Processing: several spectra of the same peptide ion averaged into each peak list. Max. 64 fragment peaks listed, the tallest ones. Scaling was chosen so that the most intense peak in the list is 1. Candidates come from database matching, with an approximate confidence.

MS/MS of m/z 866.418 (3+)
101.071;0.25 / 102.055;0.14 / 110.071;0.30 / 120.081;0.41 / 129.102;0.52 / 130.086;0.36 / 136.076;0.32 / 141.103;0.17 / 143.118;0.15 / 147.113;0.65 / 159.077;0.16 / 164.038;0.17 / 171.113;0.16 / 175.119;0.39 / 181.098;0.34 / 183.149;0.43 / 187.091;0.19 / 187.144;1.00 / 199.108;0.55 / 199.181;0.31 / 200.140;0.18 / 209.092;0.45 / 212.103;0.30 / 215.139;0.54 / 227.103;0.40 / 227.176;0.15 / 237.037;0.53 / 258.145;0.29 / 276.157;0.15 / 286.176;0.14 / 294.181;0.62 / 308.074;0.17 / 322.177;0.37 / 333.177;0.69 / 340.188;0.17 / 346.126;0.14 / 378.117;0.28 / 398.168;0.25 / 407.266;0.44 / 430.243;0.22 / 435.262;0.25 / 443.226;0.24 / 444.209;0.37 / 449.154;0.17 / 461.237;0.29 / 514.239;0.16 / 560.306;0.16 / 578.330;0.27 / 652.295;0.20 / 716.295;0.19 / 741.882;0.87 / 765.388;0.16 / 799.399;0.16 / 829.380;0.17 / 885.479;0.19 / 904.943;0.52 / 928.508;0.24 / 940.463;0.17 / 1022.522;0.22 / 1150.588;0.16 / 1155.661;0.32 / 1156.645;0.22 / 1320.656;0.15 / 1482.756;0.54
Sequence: EPILC(+162.05)APNDPDDARPLSAVQGEK, 75%; else EPIIC(+162.05)APNDPDDARPLSAVQGEK, 20%
Labelled peaks for the leading candidate:
| m/z | ion |
|---|---|
| 147.113 | y1 |
| 276.157 | y2 |
| 333.177 | y3 |
| 461.237 | y4 |
| 560.306 | y5 |
| 928.508 | y9 |
| 1155.661 | y11 |
| 578.330 | y11 2+ |
| 1482.756 | y14 |
| 741.882 | y14 2+ |
| 799.399 | y15 2+ |
| 904.943 | y17 2+ |
| 227.103 | b2 |
| 340.188 | b3 |
| 129.102 | y1-H2O |
| 130.086 | y1-NH3 |
| 258.145 | y2-H2O |
| 443.226 | y4-H2O |
| 444.209 | y4-NH3 |
| 209.092 | b2-H2O |
| 322.177 | b3-H2O |
| 435.262 | b4-H2O |
| 102.055 | a1 |
| 199.108 | a2 |
| 143.118 | int(AV-CO) |
| 159.077 | int(SA) |
| 171.113 | int(AV) |
| 199.181 | int(IL-CO) |
| 212.103 | int(PN) |
| 227.176 | int(IL) |
| 398.168 | int(APND) |
| 101.071 | immonium Q |

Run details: The material is from Escherichia coli. These are HCD spectra.